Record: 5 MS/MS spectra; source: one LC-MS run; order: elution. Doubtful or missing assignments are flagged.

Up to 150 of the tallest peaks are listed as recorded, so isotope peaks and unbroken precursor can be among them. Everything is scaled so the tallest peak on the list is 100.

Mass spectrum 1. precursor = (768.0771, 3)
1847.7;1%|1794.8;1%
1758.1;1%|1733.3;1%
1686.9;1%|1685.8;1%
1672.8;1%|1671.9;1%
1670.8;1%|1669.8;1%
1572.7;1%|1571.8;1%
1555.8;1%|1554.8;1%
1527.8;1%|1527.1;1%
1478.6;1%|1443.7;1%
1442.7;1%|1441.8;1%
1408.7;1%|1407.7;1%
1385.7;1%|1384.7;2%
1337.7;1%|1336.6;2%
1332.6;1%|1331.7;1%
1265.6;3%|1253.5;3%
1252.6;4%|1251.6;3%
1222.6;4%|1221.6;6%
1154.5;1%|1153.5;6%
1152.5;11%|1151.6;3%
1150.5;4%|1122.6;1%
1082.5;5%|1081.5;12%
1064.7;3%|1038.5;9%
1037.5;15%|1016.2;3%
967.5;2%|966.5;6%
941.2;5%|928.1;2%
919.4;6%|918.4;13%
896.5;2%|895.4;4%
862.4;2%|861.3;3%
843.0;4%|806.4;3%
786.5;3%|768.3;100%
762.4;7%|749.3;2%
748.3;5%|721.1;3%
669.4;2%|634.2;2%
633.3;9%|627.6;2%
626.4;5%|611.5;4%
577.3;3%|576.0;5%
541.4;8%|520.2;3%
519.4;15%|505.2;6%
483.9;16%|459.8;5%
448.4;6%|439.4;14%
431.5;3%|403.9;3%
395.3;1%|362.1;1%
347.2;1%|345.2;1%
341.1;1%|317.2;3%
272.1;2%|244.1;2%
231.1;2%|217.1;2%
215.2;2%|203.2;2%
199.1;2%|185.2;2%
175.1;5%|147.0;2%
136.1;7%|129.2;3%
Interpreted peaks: y1 175.1; y3 347.2; y5 505.2; y6 633.3; y6 2+ 317.2; y7 748.3; y8 861.3; y8 2+ 431.5; y9 918.4; y9 2+ 459.8; y10 1081.5; y10 2+ 541.4; y11 1152.5; y12 1265.6; y13 1336.6; y14 1407.7; y15 1478.6; b5 626.4; b6 2+ 362.1; b8 895.4; b9 966.5; b9 2+ 483.9; b10 1037.5; b10 2+ 519.4; b11 1150.5; b11 2+ 576.0; b12 1221.6; b12 2+ 611.5; b13 1384.7; b14 1441.8; b15 1554.8; b16 1669.8; b18 2+ 928.1; y2-H2O 272.1; b7-H2O 806.4; parent-H2O 3+ 762.4; imm. Y 136.1; b5 M+1 627.6; y6 M+1 634.2; y7 M+1 749.3; b8 M+1 896.5; y9 M+1 919.4; b9 M+1 967.5; b10 M+1 1038.5; y10 M+1 1082.5; b11 M+1 1151.6; y11 M+1 1153.5; b12 M+1 1222.6; y13 M+1 1337.7; b13 M+1 1385.7; y14 M+1 1408.7; b14 M+1 1442.7; b15 M+1 1555.8; b16 M+1 1670.8
Putative IDs: {"RIINEPTAAALAYGLDKGTGN[Deamidated]R": "strong, 90%"}
Modifications: deamidation on N21; Backbone bonds with an ion: 16 of 21; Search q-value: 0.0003

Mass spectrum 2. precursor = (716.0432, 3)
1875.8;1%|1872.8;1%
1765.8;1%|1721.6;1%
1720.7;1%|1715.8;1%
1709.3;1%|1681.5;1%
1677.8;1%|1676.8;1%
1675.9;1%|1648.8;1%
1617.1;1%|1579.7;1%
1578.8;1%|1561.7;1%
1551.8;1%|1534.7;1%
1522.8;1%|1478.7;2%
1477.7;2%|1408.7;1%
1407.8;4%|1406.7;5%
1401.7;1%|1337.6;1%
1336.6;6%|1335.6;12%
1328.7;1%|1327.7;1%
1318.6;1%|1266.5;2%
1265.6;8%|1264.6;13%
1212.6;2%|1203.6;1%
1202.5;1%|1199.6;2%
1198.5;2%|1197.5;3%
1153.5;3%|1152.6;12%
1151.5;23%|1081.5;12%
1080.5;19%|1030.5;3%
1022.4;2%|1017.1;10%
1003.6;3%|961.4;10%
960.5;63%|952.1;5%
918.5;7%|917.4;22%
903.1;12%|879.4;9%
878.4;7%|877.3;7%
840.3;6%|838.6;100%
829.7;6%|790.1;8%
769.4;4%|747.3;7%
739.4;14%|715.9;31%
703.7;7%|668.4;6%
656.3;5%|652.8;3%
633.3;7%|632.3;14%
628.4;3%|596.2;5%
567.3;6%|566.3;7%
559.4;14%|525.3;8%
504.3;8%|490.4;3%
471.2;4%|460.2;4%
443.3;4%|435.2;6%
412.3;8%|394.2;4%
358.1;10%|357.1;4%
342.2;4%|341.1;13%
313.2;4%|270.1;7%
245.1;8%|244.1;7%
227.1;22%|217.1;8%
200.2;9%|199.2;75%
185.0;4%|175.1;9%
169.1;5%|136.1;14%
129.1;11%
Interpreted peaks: y1 175.1; y5 504.3; y6 632.3; y7 747.3; y9 917.4; y10 1080.5; y11 1151.5; y12 1264.6; y13 1335.6; y13 2+ 668.4; y14 1406.7; y14 2+ 703.7; y15 1477.7; y15 2+ 739.4; y16 1578.8; y16 2+ 790.1; y17 1675.9; y17 2+ 838.6; y17 3+ 559.4; y18 2+ 903.1; y19 2+ 960.5; y20 2+ 1017.1; b2 227.1; b3 342.2; b4 471.2; a2 199.2; a4 443.3; imm. Y 136.1; y6 M+1 633.3; y9 M+1 918.5; y10 M+1 1081.5; y11 M+1 1152.6; y12 M+1 1265.6; y13 M+1 1336.6; y14 M+1 1407.8; y15 M+1 1478.7; y16 M+1 1579.7; y17 M+1 1676.8
Putative IDs: {"IIN[Deamidated]EPTAAALAYGLDKGTGNR": "strong, 90%"}
Modifications: deamidation on N3; Backbone bonds with an ion: 16 of 20

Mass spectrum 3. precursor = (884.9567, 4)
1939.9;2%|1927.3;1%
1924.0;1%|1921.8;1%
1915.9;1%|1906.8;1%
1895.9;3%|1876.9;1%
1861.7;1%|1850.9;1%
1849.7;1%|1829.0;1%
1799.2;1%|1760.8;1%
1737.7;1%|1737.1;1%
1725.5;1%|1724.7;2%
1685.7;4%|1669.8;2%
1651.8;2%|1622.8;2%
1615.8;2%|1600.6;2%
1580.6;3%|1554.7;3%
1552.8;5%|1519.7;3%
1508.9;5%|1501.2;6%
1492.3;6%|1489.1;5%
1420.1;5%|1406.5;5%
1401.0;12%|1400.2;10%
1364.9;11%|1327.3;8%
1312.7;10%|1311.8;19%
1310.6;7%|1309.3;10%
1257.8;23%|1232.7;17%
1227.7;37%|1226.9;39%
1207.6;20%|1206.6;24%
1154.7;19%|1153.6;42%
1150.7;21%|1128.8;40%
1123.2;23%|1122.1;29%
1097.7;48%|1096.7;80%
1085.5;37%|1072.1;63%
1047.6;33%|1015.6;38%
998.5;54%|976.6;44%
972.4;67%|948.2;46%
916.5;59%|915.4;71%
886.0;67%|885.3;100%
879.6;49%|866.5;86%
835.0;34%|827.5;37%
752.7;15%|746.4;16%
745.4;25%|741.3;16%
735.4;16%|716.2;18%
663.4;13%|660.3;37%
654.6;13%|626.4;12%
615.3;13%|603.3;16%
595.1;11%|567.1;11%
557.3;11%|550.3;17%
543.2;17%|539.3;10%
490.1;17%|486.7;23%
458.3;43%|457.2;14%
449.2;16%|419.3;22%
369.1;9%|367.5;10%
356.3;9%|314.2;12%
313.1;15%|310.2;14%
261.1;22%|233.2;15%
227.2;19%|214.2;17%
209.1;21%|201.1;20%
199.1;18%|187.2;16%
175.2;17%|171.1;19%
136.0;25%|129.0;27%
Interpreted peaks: y1 175.2; y3 419.3; y4 490.1; y5 603.3; y6 660.3; y9 915.4; y9 2+ 458.3; y10 972.4; y10 2+ 486.7; y11 1085.5; y11 2+ 543.2; y12 1232.7; b5 626.4; b6 741.3; b13 1554.7; b14 2+ 835.0; b16 2+ 948.2; b17 2+ 998.5; b19 2+ 1096.7; b21 2+ 1226.9; b23 2+ 1311.8
Putative IDs: {"VFIEHN[Deamidated]DNFRLPANPETPVIM[Oxidation]IGPGTGIAPFR": "moderate, 70%", "VFIEHNDN[Deamidated]FRLPANPETPVIM[Oxidation]IGPGTGIAPFR": "very weak, 15%", "VFIEHNDNFRLPAN[Deamidated]PETPVIM[Oxidation]IGPGTGIAPFR": "very weak, 10%"}
The site of the modification is ambiguous.

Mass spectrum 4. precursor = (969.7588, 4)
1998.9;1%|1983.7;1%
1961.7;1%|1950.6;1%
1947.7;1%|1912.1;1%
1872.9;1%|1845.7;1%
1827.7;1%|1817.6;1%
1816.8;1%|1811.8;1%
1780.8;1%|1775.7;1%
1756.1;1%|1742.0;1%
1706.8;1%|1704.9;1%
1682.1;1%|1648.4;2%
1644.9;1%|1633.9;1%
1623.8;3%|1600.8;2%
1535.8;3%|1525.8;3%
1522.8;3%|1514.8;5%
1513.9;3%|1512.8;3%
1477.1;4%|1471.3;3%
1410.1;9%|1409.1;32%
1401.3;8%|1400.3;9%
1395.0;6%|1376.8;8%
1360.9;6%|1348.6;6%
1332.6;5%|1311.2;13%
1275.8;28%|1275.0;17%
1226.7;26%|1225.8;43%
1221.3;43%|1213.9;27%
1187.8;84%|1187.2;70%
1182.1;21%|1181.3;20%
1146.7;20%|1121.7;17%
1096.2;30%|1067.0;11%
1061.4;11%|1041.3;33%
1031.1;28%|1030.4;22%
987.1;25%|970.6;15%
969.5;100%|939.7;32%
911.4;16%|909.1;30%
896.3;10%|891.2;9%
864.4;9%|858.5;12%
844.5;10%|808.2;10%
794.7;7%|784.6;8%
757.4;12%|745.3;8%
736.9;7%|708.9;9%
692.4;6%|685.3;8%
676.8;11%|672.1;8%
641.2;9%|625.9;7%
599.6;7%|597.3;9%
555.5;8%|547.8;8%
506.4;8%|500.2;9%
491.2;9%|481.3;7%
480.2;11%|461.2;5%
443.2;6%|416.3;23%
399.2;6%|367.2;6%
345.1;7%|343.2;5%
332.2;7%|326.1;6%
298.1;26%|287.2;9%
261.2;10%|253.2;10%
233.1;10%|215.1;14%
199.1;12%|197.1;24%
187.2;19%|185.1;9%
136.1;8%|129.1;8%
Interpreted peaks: y3 416.3; y14 2+ 808.2; y15 2+ 858.5; y18 2+ 987.1; y20 2+ 1096.2; y21 2+ 1146.7; y22 2+ 1182.1; y23 2+ 1225.8; y24 2+ 1275.0; y26 2+ 1400.3; y30 3+ 1067.0; y33 3+ 1187.2; y34 3+ 1221.3; b2 215.1; b11 1213.9; b14 1512.8; y1-H2O 129.1; y3-NH3 399.2; b2-H2O 197.1; b3-H2O 298.1; b29-H2O 2+ 1514.8; a2 187.2; b20 2+ or y19 2+ 1030.4; imm. Y 136.1
Putative IDs: {"LTTPTYGDLNHLVSATMSGVTTSLRFPGQLNADLRK isolated at M+1": "strong, 85%"}
Modifications: none; Backbone bonds with an ion: 14 of 35; Species: Mus musculus

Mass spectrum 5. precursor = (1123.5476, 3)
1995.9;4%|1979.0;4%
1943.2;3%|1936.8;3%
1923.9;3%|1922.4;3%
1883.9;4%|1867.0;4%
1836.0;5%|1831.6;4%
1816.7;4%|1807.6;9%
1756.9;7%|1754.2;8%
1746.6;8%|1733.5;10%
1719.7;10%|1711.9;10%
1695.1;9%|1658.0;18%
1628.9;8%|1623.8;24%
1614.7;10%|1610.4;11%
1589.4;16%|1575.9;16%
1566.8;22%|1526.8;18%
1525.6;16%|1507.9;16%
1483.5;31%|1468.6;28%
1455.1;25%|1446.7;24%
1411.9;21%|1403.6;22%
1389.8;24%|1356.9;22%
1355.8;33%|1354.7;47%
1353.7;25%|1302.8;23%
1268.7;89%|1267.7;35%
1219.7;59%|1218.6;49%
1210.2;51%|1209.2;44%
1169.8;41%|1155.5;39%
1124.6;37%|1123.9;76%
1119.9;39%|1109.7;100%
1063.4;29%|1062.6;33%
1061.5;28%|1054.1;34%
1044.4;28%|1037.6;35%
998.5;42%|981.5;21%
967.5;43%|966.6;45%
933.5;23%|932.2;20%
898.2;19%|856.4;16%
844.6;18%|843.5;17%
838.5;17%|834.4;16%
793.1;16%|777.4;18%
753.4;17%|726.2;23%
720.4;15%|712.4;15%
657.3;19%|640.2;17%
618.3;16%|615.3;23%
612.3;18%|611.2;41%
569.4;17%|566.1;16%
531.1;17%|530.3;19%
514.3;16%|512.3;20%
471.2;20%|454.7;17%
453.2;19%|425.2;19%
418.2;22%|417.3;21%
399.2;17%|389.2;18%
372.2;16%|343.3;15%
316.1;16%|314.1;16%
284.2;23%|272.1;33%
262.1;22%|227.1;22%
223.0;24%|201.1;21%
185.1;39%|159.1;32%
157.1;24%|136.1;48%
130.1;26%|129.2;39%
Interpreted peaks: y2 262.1; y3 425.2; y4 611.2; y5 726.2; y12 1566.8; y14 2+ 898.2; y17 2+ 1062.6; y20 2+ 1218.6; y22 2+ 1353.7; b2 185.1; b3 272.1; b7 834.4; b9 1061.5; b4-H2O 417.3; b5-H2O 530.3; b9-NH3 1044.4; a2 157.1; b7 2+ or b4-NH3 418.2; b8 or y15 2+ 933.5; imm. Y 136.1; imm. W 159.1; y4 M+1 612.3
Putative IDs: {"LASYLDK[Carbamyl]VQALEEANNDLENKIQDWYDK": "strong, 90%"}
Modifications: carbamylation on K7; Backbone bonds with an ion: 13 of 27; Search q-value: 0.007; Species: Homo sapiens

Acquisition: Enzyme used for proteolysis: trypsin. Spectra from Orbitrap Fusion, fragmentation method HCD. MS2 resolution: low (0.5 m/z tolerance).